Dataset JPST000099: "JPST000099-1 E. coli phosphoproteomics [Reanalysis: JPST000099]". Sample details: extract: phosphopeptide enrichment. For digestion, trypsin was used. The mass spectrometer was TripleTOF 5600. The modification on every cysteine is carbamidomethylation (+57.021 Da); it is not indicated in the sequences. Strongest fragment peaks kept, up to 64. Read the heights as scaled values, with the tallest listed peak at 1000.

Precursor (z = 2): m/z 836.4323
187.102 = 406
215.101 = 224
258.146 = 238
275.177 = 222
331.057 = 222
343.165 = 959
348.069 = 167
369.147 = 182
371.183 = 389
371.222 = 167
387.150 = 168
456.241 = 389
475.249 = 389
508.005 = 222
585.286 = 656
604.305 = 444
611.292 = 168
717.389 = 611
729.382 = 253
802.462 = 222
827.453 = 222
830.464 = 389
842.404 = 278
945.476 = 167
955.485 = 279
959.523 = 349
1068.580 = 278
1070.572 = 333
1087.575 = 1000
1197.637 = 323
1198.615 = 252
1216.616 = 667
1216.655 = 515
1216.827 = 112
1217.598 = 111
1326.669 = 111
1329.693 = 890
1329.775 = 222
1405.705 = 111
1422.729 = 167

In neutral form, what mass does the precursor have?
1670.850 Da. Working: subtract the proton mass 1.00728 from the m/z, then multiply by 2.

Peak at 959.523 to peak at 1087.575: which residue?
A difference of 128.052 is observed; it matches glutamine (Q), residue mass 128.059.

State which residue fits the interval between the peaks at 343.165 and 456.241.
The gap comes to 113.076. The residue that fits is leucine or isoleucine (L/I), residue mass 113.084.

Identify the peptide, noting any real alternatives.
DVQLEQELLEEAQK [near certain, 99%]

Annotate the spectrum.
275.177 is y2+, 475.249 is y4+, 604.305 is y5+, 717.389 is y6+, 830.464 is y7+, 959.523 is y8+, 1087.575 is y9+, 1216.616 is y10+, 1329.693 is y11+, 729.382 is y12++, 215.101 is b2+, 343.165 is b3+, 456.241 is b4+, 585.286 is b5+, 842.404 is b7+, 955.485 is b8+, 1068.580 is b9+, 1326.669 is b11+, 258.146 is y2-NH3+, 1198.615 is y10-H2O+

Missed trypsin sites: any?
There are none.